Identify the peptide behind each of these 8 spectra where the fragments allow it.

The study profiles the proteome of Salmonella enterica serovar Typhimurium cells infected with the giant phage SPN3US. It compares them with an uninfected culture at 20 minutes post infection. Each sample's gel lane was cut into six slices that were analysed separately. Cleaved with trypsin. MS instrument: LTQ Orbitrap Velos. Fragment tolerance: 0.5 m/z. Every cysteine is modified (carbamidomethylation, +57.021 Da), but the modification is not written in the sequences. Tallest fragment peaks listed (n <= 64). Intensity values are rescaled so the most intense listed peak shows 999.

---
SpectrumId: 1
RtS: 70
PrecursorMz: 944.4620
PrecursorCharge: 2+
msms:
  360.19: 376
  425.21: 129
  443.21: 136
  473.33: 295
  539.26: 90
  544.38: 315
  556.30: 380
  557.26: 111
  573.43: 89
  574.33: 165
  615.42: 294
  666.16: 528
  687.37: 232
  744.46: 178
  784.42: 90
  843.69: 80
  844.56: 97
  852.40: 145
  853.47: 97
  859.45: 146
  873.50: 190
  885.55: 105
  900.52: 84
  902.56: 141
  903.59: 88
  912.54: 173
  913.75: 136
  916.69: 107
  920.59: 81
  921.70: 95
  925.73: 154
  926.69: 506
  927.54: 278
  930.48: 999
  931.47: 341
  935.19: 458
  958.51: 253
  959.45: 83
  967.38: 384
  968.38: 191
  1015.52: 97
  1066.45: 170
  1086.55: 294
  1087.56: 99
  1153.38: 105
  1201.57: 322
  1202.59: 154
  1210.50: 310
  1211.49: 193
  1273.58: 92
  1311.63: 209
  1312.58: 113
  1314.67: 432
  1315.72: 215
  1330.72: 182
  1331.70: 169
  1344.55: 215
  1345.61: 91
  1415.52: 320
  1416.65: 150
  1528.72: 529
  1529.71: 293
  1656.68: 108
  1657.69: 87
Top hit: [Acetyl]-DTTTIIDGVGEEAAIQGR
Probability correct: 85%
Elemental formula: C78H130N22O32 | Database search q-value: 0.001 | Order not fixed by the main ion series: D1-I5, I15-Q16, G17-R18
Identified fragments:
- 360.19: y3 or b3
- 443.21: b4-H2O
- 473.33: y4
- 544.38: y5
- 556.30: b5-H2O
- 557.26: b5-H2O isotope
- 574.33: b5
- 615.42: y6
- 687.37: b6
- 744.46: y7
- 784.42: b7-H2O
- 859.45: b8
- 873.50: y8
- 930.48: y9
- 931.47: y9 isotope
- 935.19: parent-H2O^2+
- 958.51: b9
- 959.45: b9 isotope
- 1015.52: b10
- 1086.55: y11
- 1087.56: y11 isotope
- 1201.57: y12
- 1202.59: y12 isotope
- 1273.58: b12
- 1314.67: y13
- 1315.72: y13 isotope
- 1344.55: b13
- 1345.61: b13 isotope
- 1415.52: b14
- 1416.65: b14 isotope
- 1528.72: y15 or b15
- 1656.68: b16
- 1657.69: b16 isotope

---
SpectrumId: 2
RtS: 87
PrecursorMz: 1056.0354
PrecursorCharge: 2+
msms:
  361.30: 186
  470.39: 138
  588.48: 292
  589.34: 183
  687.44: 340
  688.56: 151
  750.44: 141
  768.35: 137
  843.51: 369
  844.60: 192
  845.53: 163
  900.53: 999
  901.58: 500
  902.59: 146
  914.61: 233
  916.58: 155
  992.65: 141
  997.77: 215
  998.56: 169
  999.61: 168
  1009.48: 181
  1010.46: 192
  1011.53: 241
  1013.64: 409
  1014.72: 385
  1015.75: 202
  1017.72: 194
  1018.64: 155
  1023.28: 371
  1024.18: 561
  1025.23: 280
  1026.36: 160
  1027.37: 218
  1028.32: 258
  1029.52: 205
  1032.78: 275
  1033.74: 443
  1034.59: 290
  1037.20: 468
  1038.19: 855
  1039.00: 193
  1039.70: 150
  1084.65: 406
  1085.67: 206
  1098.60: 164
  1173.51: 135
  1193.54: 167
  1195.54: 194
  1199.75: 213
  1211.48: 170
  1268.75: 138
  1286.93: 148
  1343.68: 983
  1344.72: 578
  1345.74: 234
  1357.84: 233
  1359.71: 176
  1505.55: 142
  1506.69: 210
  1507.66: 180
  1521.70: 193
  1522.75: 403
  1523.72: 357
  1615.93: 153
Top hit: GP[Oxidation]M[Oxidation]SSLYGSDALGGVVNIITK
Probability correct: 40%
Identified fragments:
- 361.30: y3
- 588.48: y5
- 687.44: y6
- 688.56: y6 isotope
- 750.44: b7-H2O
- 768.35: b7
- 843.51: y8
- 844.60: y8 isotope
- 900.53: y9
- 901.58: y9 isotope
- 1009.48: b10-H2O
- 1013.64: y10
- 1027.37: b10
- 1084.65: y11
- 1085.67: y11 isotope
- 1193.54: b12-H2O
- 1199.75: y12
- 1211.48: b12
- 1268.75: y13-H2O
- 1343.68: y14
- 1344.72: y14 isotope
- 1506.69: y15 or b16-NH3

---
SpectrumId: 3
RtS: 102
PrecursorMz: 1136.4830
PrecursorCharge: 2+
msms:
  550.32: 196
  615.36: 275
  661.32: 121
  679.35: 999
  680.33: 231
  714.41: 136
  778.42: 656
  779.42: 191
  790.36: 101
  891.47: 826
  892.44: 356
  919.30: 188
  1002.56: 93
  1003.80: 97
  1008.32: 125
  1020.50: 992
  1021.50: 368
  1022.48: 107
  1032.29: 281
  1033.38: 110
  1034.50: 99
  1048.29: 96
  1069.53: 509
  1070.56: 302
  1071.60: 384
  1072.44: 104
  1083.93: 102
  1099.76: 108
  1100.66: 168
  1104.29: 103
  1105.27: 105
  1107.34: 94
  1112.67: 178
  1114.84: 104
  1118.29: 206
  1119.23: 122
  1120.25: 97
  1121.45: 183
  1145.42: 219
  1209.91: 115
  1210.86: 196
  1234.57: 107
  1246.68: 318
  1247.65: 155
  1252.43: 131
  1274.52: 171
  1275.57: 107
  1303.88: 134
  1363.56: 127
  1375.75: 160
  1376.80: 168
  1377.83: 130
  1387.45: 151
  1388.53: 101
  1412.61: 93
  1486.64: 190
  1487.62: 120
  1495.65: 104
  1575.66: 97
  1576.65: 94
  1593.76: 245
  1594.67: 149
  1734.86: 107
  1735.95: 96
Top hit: CDM[Dioxidation]VDDEELLELVEM[Oxidation]EVR
Probability correct: 40%
Identified fragments:
- 550.32: y4
- 661.32: y5-H2O
- 679.35: y5
- 680.33: y5 isotope
- 778.42: y6
- 779.42: y6 isotope
- 891.47: y7
- 892.44: y7 isotope
- 1002.56: y8-H2O
- 1008.32: b8-H2O
- 1020.50: y8
- 1021.50: y8 isotope
- 1121.45: b9-H2O
- 1234.57: b10-H2O
- 1246.68: y10
- 1247.65: y10 isotope
- 1252.43: b10
- 1363.56: b11-H2O
- 1375.75: y11
- 1376.80: y11 isotope
- 1575.66: b13-H2O
- 1576.65: b13-H2O isotope
- 1593.76: b13
- 1594.67: b13 isotope
- 1734.86: y14
- 1735.95: y14 isotope

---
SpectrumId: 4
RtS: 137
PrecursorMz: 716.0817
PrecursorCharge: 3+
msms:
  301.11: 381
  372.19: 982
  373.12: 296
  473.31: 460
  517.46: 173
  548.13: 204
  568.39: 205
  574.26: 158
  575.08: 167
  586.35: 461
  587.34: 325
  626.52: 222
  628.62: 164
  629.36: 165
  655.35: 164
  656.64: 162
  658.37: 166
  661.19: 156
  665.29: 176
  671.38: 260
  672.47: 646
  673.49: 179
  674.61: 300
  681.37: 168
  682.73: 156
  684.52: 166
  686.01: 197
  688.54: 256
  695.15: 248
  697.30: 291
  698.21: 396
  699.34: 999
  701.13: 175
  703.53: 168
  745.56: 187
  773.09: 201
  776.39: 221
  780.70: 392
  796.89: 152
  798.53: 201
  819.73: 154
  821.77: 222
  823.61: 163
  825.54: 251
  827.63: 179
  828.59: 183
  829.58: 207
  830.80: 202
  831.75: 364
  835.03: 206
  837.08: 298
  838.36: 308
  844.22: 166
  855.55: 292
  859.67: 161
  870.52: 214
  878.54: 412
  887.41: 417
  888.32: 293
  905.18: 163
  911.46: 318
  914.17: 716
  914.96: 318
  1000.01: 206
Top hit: KVVVSVAADFM[Oxidation]ALVLLTAPGK with an M+1 precursor
Probability correct: 90%
Elemental formula: C99H169N23O27S | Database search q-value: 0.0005 | Order not fixed by the main ion series: K1-A12, P19-K21
Identified fragments:
- 301.11: y3
- 372.19: y4
- 373.12: y4 isotope
- 473.31: y5
- 586.35: y6
- 665.29: b13-H2O^2+ or b7-H2O
- 674.61: b13^2+
- 681.37: y7-H2O
- 699.34: y7
- 780.70: b15^2+
- 798.53: y8
- 837.08: b16^2+
- 878.54: b17-H2O^2+
- 887.41: b17^2+
- 911.46: y9
- 914.17: b18-H2O^2+
- 1000.01: b20^2+ or y20-H2O^2+

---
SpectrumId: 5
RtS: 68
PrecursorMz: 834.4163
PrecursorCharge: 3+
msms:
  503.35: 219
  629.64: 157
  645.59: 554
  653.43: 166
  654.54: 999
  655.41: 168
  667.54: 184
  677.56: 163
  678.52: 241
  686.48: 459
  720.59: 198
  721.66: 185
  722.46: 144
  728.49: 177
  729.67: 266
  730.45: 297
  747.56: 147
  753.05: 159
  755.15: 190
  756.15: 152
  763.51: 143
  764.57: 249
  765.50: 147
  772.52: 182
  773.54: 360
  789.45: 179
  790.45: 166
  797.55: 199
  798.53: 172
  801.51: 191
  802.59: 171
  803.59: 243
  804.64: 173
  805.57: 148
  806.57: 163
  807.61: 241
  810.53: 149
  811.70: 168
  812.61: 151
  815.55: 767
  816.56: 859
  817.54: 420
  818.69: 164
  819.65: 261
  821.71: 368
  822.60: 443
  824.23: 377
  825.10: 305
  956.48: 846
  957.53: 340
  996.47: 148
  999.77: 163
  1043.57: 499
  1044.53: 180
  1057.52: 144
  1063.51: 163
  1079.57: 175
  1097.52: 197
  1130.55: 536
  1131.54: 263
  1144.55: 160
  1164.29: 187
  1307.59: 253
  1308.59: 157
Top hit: EYH[Oxidation]AAPALQGFGISSPEQVSAAVR
Probability correct: 55%
Runners-up: EYHAAP[Oxidation]ALQGFGISSPEQVSAAVR (15%)
The site of the modification is ambiguous.
Identified fragments under the best match:
- 503.35: y5
- 686.48: b13^2+
- 730.45: y7
- 753.05: y15^2+
- 764.57: b15-H2O^2+
- 773.54: b15^2+
- 821.71: b16^2+
- 956.48: y9
- 1043.57: y10
- 1044.53: y10 isotope
- 1130.55: y11
- 1131.54: y11 isotope
- 1164.29: b23^2+

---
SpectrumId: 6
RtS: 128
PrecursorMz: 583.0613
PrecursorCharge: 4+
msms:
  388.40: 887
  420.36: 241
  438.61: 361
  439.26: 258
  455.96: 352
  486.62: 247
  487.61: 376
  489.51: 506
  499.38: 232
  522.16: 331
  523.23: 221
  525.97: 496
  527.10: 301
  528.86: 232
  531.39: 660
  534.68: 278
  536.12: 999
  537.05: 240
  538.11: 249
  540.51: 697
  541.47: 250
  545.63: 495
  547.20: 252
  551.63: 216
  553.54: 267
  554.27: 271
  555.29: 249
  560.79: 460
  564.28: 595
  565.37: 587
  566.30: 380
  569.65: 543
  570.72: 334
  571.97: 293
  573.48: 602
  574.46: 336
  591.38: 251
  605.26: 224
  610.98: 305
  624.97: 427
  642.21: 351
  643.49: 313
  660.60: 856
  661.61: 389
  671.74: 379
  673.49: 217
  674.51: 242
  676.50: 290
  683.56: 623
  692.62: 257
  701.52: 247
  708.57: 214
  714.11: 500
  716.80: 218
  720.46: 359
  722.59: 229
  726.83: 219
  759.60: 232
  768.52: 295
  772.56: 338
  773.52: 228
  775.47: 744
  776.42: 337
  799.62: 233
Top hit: GIPALEEWLASALTTPFEVQR with an M+1 precursor
Probability correct: 90%
Elemental formula: C107H166N26O32 | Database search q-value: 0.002 | Order not fixed by the main ion series: G1-W8, S11-L13, P16-F17, E18-R21
Identified fragments:
- 531.39: y4
- 624.97: y11^2+
- 660.60: y12^2+
- 676.50: b13^2+
- 716.80: y13^2+
- 726.83: b14^2+
- 775.47: y6
- 776.42: y6 isotope

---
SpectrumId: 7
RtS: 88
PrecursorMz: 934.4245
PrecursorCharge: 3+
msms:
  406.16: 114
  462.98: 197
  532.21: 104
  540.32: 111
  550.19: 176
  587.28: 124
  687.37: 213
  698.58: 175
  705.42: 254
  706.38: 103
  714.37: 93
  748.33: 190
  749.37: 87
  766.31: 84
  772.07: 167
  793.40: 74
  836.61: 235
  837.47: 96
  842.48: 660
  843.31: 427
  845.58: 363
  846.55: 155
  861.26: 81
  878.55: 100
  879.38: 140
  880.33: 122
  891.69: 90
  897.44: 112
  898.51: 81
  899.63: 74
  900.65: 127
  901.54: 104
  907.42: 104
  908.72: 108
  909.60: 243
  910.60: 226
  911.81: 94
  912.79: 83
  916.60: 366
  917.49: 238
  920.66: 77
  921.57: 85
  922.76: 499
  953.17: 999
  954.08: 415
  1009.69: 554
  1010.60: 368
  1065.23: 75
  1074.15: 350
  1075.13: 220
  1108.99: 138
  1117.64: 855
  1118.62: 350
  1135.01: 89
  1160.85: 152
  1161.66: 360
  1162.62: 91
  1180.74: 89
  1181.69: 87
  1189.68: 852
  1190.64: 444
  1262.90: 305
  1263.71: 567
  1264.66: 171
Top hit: EFFGSSQ[Deamidated]LSQFM[Oxidation]DQNNPLSEITHK
Probability correct: 70%
Runners-up: EFFGSSQLSQFM[Oxidation]DQN[Deamidated]NPLSEITHK (5%); EFFGSSQLSQFM[Oxidation]DQNN[Deamidated]PLSEITHK (5%)
The site of the modification is ambiguous.
Identified fragments under the best match:
- 406.16: b3-H2O
- 550.19: b5-H2O
- 698.58: y12^2+
- 714.37: y6
- 766.31: b7-H2O
- 772.07: y13^2+
- 793.40: y21^3+
- 842.48: y22^3+
- 845.58: y14^2+
- 879.38: b8-H2O
- 891.69: y23^3+
- 897.44: b8
- 898.51: b8 isotope
- 907.42: y8-NH3
- 909.60: y15^2+
- 953.17: y16^2+
- 1009.69: y17^2+
- 1065.23: y18-H2O^2+
- 1074.15: y18^2+
- 1117.64: y19^2+
- 1189.68: y21^2+
- 1262.90: y22^2+

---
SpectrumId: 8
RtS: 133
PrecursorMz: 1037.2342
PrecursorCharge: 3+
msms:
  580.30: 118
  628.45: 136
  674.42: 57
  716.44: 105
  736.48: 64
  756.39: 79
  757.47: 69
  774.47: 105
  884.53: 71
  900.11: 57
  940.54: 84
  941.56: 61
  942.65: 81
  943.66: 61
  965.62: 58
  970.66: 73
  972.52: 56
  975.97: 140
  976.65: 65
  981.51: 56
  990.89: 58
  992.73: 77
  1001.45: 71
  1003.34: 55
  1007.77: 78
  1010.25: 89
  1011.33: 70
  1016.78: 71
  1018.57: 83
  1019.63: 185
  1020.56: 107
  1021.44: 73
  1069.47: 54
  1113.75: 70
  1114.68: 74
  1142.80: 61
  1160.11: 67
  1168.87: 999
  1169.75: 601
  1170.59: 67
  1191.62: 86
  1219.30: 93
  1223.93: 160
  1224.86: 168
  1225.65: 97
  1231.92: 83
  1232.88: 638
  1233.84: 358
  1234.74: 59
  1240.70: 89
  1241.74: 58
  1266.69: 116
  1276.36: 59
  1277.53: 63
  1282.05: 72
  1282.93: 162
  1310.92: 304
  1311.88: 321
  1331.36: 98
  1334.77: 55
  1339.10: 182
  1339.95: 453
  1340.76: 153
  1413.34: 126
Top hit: IATFGGVQPAALAELTEVLN[Deamidated]GLLDGQNLKR
Probability correct: 40%
Runners-up: IATFGGVQPAALAELTEVLNGLLDGQN[Deamidated]LKR (10%); IATFGGVQPAALAELTEVLNGLLDGQ[Deamidated]NLKR (5%)
The site of the modification is ambiguous.
Identified fragments under the best match:
- 628.45: b7-H2O
- 756.39: b8-H2O
- 774.47: b8
- 942.65: b10
- 975.97: y28^3+
- 992.73: y18^2+
- 1018.57: b21-H2O^2+
- 1113.75: y10
- 1168.87: y22^2+
- 1232.88: y23^2+
- 1310.92: y25^2+
- 1339.10: y26^2+ or b27-H2O^2+